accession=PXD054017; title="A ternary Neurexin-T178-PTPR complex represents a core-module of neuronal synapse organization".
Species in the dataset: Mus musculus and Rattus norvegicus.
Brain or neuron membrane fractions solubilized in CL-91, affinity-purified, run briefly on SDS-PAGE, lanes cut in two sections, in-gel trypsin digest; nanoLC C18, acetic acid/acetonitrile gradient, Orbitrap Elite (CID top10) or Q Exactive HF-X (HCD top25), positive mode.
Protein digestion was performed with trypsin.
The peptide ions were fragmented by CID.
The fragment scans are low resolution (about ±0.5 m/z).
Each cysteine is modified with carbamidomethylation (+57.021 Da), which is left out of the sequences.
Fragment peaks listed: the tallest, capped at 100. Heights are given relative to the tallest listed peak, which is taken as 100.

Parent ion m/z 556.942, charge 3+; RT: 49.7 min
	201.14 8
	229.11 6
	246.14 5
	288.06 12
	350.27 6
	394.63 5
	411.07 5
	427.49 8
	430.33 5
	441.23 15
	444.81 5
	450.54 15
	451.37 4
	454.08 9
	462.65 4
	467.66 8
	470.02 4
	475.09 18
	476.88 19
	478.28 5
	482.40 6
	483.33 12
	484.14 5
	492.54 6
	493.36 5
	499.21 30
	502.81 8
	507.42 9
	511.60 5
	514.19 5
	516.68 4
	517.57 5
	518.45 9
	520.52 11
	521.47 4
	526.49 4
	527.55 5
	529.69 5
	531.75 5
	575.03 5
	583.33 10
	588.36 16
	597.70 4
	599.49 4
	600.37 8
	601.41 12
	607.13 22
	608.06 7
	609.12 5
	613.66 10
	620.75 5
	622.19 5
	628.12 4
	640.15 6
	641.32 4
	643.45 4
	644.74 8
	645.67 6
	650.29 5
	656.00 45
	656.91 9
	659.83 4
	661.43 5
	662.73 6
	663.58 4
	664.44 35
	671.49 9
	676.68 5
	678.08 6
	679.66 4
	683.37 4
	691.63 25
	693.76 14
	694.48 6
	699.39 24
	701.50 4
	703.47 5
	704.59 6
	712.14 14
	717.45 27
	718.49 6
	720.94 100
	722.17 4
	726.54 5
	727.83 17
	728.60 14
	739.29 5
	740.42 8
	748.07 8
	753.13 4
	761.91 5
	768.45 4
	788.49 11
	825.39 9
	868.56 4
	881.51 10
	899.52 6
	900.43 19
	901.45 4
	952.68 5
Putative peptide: DLLSHEDAAT[Formyl]LNDVK 90%
Share of listed intensity explained: 28%; Cleavages seen: 6 of 14; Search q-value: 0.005; From protein: Calcium uniporter protein, mitochondrial (Mcu, Q3UMR5); Protein positions: 165-179; Observed mass: 1667.804 Da; Stretches of unproven order: D1-L2, S4-D7, L11-K15
Fragment annotation:
| m/z | ion |
|---|---|
| 201.14 | a(2) |
| 430.33 | y(8)++ |
| 441.23 | b(8)++ |
| 476.88 | b(9)++ |
| 588.36 | y(5) |
| 664.44 | y(12)++ |
| 699.39 | y(6)-H2O |
| 717.45 | y(6) |
| 718.49 | y(6) iso1 |
| 720.94 | y(13)++ |
| 788.49 | y(7) |
| 881.51 | b(8) |